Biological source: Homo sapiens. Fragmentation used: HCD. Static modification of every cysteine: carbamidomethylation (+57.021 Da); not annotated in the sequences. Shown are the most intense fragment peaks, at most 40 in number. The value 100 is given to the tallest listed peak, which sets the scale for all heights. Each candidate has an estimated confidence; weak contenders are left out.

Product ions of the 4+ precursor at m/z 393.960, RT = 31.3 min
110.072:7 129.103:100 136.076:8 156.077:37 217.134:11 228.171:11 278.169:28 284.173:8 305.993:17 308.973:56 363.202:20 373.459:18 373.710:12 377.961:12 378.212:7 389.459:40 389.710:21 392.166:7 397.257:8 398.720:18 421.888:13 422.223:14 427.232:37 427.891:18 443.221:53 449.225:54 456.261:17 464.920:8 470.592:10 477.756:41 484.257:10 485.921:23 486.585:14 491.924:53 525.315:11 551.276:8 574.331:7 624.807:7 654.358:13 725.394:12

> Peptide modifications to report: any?
Yes. Modification(s): oxidation on M5.

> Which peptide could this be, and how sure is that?
VKPFM[Oxidation]TGAAEQIKH (confidence 99%)

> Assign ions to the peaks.
110.072 = imm. H, 156.077 = y1, 228.171 = b2, 284.173 = y2, 363.202 = y6 2+, 377.961 = precursor-CH4SO 4+, 378.212 = precursor-CH4SO 4+ iso1, 389.459 = precursor-H2O 4+, 389.710 = precursor-H2O 4+ iso1, 392.166 = internal PFM[Oxidation], 397.257 = y3, 398.720 = y7 2+, 427.232 = y8 2+, 449.225 = y12 3+, 477.756 = y9 2+, 491.924 = y13 3+, 525.315 = y4, 551.276 = y10 2+, 624.807 = y11 2+, 654.358 = y5, 725.394 = y6

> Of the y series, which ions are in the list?
y1, y2, y3, y4, y5, y6, y7, y8, y9, y10, y11, y12 and y13.